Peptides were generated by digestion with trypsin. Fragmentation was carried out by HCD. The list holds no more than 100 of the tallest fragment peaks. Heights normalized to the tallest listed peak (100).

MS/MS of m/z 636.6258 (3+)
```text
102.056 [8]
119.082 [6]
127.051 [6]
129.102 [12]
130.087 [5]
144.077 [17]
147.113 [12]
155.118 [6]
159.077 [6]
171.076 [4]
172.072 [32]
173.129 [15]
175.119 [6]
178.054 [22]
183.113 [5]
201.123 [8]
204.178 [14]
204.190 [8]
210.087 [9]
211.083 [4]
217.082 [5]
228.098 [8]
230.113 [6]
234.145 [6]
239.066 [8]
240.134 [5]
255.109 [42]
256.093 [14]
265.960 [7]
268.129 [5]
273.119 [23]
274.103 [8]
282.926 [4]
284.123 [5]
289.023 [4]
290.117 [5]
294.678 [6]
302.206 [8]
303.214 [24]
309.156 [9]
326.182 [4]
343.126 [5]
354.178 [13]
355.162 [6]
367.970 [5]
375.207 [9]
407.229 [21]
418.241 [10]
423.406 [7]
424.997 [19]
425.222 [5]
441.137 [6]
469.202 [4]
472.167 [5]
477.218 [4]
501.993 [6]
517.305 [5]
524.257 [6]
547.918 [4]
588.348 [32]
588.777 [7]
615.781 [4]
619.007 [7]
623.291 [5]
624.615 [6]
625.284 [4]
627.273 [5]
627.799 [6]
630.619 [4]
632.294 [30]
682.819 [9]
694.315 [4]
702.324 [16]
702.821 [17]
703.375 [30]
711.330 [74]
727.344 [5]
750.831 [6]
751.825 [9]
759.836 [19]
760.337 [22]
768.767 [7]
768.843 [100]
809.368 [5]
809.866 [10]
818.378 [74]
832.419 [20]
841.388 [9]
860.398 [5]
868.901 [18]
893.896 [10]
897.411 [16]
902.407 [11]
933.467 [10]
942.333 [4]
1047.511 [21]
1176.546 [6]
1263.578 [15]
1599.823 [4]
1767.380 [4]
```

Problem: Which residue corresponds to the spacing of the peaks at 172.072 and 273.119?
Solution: The residue mass of threonine (T) is 101.048, which matches the gap of 101.047.

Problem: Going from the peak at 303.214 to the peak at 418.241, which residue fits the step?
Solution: A gap of 115.027 fits aspartate (D), residue mass 115.027.

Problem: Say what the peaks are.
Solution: 147.113 -> y1; 303.214 -> y2; 418.241 -> y3; 588.348 -> y5; 294.678 -> y5^2+; 703.375 -> y6; 832.419 -> y7; 933.467 -> y8; 1047.511 -> y9; 524.257 -> y9^2+; 1176.546 -> y10; 588.777 -> y10^2+; 1263.578 -> y11; 632.294 -> y11^2+; 682.819 -> y12^2+; 711.330 -> y13^2+; 768.843 -> y14^2+; 818.378 -> y15^2+; 868.901 -> y16^2+; 897.411 -> y17^2+; 172.072 -> b2; 273.119 -> b3; 129.102 -> y1-H2O; 130.087 -> y1-NH3; 623.291 -> y11-H2O^2+; 702.324 -> y13-H2O^2+; 702.821 -> y13-NH3^2+; 759.836 -> y14-H2O^2+; 760.337 -> y14-NH3^2+; 809.368 -> y15-H2O^2+; 809.866 -> y15-NH3^2+; 255.109 -> b3-H2O; 256.093 -> b3-NH3; 354.178 -> b4-H2O; 355.162 -> b4-NH3; 469.202 -> b5-H2O; 627.273 -> b7-H2O; 144.077 -> a2; 630.619 -> parent-H2O^3+; 159.077 -> GT internal; 173.129 -> TV-CO internal; 183.113 -> TV-H2O internal; 201.123 -> TV internal; 217.082 -> SE internal; 274.103 -> DGT internal; 102.056 -> imm. E

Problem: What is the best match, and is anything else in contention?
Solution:
1. NGTVDGTSENTEDGLDRK (confident)

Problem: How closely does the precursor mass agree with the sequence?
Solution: The computed m/z is 636.6241; the error is therefore +2.7 ppm.

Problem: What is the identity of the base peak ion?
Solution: mz=768.843; ion=y14^2+; description=the last 14 residues (DGTSENTEDGLDRK), charge 2+

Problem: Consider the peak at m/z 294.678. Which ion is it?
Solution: m/z 294.678 = y5^2+; the last 5 residues (GLDRK), charge 2+.